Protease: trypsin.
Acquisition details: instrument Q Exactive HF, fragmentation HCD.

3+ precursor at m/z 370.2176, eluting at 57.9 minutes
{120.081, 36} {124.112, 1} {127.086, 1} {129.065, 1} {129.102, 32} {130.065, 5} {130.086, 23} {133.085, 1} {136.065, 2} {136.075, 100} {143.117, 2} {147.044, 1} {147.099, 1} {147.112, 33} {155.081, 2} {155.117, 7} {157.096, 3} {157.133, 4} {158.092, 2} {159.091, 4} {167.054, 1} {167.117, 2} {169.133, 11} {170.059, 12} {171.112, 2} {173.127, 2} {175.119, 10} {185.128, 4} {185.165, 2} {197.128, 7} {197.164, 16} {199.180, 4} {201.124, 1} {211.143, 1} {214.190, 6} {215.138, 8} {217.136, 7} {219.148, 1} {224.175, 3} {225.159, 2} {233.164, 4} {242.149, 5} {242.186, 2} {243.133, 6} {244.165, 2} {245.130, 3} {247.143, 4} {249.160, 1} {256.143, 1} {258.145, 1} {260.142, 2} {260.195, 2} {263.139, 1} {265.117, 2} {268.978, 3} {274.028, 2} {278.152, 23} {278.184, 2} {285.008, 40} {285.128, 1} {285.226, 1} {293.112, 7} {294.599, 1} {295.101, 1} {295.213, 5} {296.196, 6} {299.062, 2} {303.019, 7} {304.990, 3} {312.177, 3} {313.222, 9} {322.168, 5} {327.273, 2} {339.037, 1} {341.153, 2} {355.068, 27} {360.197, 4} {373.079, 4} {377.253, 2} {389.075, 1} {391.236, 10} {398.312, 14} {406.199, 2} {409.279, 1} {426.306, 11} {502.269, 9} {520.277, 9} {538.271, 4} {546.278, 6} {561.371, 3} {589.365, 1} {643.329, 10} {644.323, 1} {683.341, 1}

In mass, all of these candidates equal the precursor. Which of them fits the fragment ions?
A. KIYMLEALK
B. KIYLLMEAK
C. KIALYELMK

Select C (KIALYELMK). Matched b and y ions per candidate: 3 for A, 2 for B and 9 for C.

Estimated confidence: 99%
Interpreted peaks: 147.112: y1; 278.152: y2; 391.236: y3; 520.277: y4; 683.341: y5; 242.186: b2; 313.222: b3; 426.306: b4; 589.365: b5; 129.102: y1-H2O; 130.086: y1-NH3; 260.142: y2-H2O; 502.269: y4-H2O; 224.175: b2-H2O; 225.159: b2-NH3; 295.213: b3-H2O; 296.196: b3-NH3; 409.279: b4-NH3; 214.190: a2; 285.226: a3; 398.312: a4; 561.371: a5; 136.075: imm Y